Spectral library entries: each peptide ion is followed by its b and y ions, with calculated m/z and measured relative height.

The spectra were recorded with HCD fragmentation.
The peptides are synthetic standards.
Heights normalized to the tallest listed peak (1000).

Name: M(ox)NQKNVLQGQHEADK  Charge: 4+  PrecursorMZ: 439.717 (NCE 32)
  147.113/667 <y1>
  262.086/242 <b2>
  262.140/364 <y2>
  300.143/273 <y5^2+>
  316.645/121 <b5^2+>
  333.177/455 <y3>
  342.505/30 <y9^3+>
  366.179/91 <b6^2+>
  390.144/303 <b3>
  392.683/576 <y7^2+>
  456.241/91 <y12^3+>
  456.712/394 <y8^2+>
  462.219/576 <y4>
  513.254/909 <y9^2+>
  518.239/364 <b4>
  562.788/212 <y10^2+>
  599.278/636 <y5>
  619.810/91 <y11^2+>
  632.282/697 <b5>
  683.857/61 <y12^2+>
  727.337/61 <y6>
  731.350/364 <b6>
  784.358/1000 <y7>
  912.417/182 <y8>
  1025.501/121 <y9>

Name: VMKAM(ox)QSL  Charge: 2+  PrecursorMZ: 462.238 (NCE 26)
  132.102/340 <y1>
  219.134/330 <y2>
  231.116/290 <b2>
  353.175/110 <b6^2+>
  396.691/410 <b7^2+>
  430.248/590 <b4>
  577.284/140 <b5>
  693.360/1000 <y6>
  705.342/230 <b6>
  824.400/720 <y7>

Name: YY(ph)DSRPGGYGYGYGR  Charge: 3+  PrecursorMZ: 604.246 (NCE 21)
  175.119/20 <y1>
  308.148/20 <y5^2+>
  383.134/120 <b5^2+>
  407.100/270 <b2>
  418.190/10 <y7^2+>
  452.225/200 <y4>
  460.171/40 <b7^2+>
  488.682/50 <b8^2+>
  522.127/190 <b3>
  523.738/390 <y10^2+>
  570.213/240 <b9^2+>
  598.724/200 <b10^2+>
  601.789/80 <y11^2+>
  615.289/120 <y5>
  645.305/570 <y12^2+>
  672.310/190 <y6>
  680.256/130 <b11^2+>
  702.818/1000 <y13^2+>
  765.260/160 <b5>
  790.298/20 <b13^2+>
  824.333/620 <y14^2+>
  835.373/20 <y7>
  976.356/20 <b8>
  1046.469/50 <y10>
  1196.441/20 <b10>

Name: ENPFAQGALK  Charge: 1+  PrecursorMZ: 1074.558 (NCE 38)
  147.113/290 <y1>
  244.093/1000 <b2>
  260.197/230 <y2>
  331.234/100 <y3>
  341.146/190 <b3>
  388.255/420 <y4>
  488.214/110 <b4>
  516.314/110 <y5>
  559.251/80 <b5>
  587.351/190 <y6>
  687.310/40 <b6>
  734.420/50 <y7>
  744.331/30 <b7>
  831.472/130 <y8>

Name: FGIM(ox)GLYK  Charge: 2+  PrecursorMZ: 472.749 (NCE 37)
  147.113/530 <y1>
  205.097/400 <b2>
  310.176/1000 <y2>
  314.162/10 <y5^2+>
  318.181/70 <b3>
  370.704/30 <y6^2+>
  423.260/140 <y3>
  465.217/50 <b4>
  480.282/570 <y4>
  627.317/510 <y5>
  740.401/90 <y6>
  797.423/400 <y7>

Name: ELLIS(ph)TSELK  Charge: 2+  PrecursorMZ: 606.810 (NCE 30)
  147.113/480 <y1>
  243.134/1000 <b2>
  260.197/310 <y2>
  356.218/210 <b3>
  429.204/180 <y7^2+>
  476.271/240 <y4>
  485.746/320 <y8^2+>
  577.319/290 <y5>
  744.318/900 <y6>
  857.402/170 <y7>
  970.486/410 <y8>

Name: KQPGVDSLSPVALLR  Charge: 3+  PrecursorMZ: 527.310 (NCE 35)
  175.119/110 <y1>
  257.161/50 <b2>
  288.203/50 <y2>
  313.169/10 <b6^2+>
  334.726/540 <y6^2+>
  356.685/50 <b7^2+>
  378.242/80 <y7^2+>
  401.287/100 <y3>
  411.235/20 <b4>
  456.743/30 <b9^2+>
  472.324/540 <y4>
  510.303/40 <b5>
  571.393/290 <y5>
  625.330/80 <b6>
  668.445/1000 <y6>
  712.362/250 <b7>
  755.477/330 <y7>
  825.446/100 <b8>
  868.561/10 <y8>
  912.479/60 <b9>

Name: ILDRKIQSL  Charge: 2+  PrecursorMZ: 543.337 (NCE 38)
  132.102/470 <y1>
  219.134/470 <y2>
  227.175/240 <b2>
  313.703/20 <b5^2+>
  342.202/60 <b3>
  347.193/80 <y3>
  370.245/140 <b6^2+>
  372.740/70 <y6^2+>
  430.253/100 <y7^2+>
  434.274/80 <b7^2+>
  477.790/120 <b8^2+>
  486.795/460 <y8^2+>
  498.303/260 <b4>
  588.372/30 <y5>
  626.398/1000 <b5>
  739.482/360 <b6>
  744.473/200 <y6>
  859.500/930 <y7>
  867.541/330 <b7>
  954.573/100 <b8>
  972.584/920 <y8>

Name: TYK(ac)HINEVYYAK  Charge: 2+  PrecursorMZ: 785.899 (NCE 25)
  147.113/150 <y1>
  218.150/220 <y2>
  265.118/20 <b2>
  381.213/190 <y3>
  435.224/280 <b3>
  514.264/20 <b8^2+>
  544.277/220 <y4>
  568.790/190 <y9^2+>
  572.283/200 <b4>
  595.796/110 <b9^2+>
  643.345/80 <y5>
  653.843/1000 <y10^2+>
  677.327/40 <b10^2+>
  685.367/240 <b5>
  735.375/170 <y11^2+>
  772.388/40 <y6>
  799.410/60 <b6>
  886.430/390 <y7>
  928.452/110 <b7>
  999.515/280 <y8>
  1027.521/230 <b8>
  1136.573/700 <y9>
  1190.584/180 <b9>
  1306.679/120 <y10>
  1353.647/160 <b10>
  1424.684/180 <b11>

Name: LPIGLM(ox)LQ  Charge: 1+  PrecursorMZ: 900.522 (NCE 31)
  211.144/170 <b2>
  381.250/740 <b4>
  407.196/220 <y3>
  494.334/480 <b5>
  641.369/1000 <b6>
  754.453/270 <b7>
  787.438/530 <y7>

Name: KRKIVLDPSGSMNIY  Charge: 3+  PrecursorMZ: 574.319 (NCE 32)
  182.081/480 <y1>
  295.165/80 <y2>
  369.771/10 <b6^2+>
  427.285/60 <b7^2+>
  519.327/30 <b9^2+>
  526.382/20 <b4>
  547.838/70 <b10^2+>
  591.354/470 <b11^2+>
  625.451/20 <b5>
  656.874/330 <b12^2+>
  684.302/20 <y6>
  713.895/1000 <b13^2+>
  738.535/40 <b6>
  770.437/210 <b14^2+>
  853.562/230 <b7>

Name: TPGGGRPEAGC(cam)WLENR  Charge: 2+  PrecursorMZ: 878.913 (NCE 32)
  175.119/485 <y1>
  199.108/103 <b2>
  256.129/44 <b3>
  289.162/853 <y2>
  418.204/59 <y3>
  526.273/353 <b6>
  531.289/74 <y4>
  613.772/88 <b12^2+>
  616.280/88 <y10^2+>
  717.368/103 <y5>
  734.836/59 <b14^2+>
  751.352/74 <y13^2+>
  752.369/265 <b8>
  779.863/279 <y14^2+>
  791.857/44 <b15^2+>
  823.406/59 <b9>
  828.389/279 <y15^2+>
  880.427/74 <b10>
  934.420/132 <y7>
  1005.457/382 <y8>
  1040.458/132 <b11>
  1226.537/103 <b12>
  1231.552/1000 <y10>
  1339.621/103 <b13>
  1582.707/118 <b15>